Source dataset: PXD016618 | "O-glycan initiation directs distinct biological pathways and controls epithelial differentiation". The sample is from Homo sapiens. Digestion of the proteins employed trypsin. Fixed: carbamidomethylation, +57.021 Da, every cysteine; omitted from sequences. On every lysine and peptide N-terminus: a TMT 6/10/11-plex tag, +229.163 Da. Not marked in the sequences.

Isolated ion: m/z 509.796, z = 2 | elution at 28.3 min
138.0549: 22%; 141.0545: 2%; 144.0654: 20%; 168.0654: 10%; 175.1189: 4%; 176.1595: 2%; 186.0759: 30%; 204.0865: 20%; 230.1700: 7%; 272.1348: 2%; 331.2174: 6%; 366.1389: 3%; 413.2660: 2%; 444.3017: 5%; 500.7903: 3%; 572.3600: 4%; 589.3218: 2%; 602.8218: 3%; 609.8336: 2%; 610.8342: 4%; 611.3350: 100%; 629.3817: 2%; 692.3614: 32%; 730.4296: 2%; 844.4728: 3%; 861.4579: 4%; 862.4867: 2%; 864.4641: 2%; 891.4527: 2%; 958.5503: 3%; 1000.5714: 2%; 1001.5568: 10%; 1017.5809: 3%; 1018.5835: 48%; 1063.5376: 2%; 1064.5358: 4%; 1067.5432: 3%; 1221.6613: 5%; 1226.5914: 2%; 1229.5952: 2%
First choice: TIQGTNR
Match probability: 0.80
Close rivals: none
Measured neutral mass: 1017.577 Da
Identified fragments: 175.1189 y1, 331.2174 b1, 444.3017 b2, 572.3600 b3, 629.3817 b4, 730.4296 b5, 844.4728 b6, 272.1348 y2-NH3, 500.7903 parent-H2O^2+, 1018.5835 parent, 230.1700 cleaved tag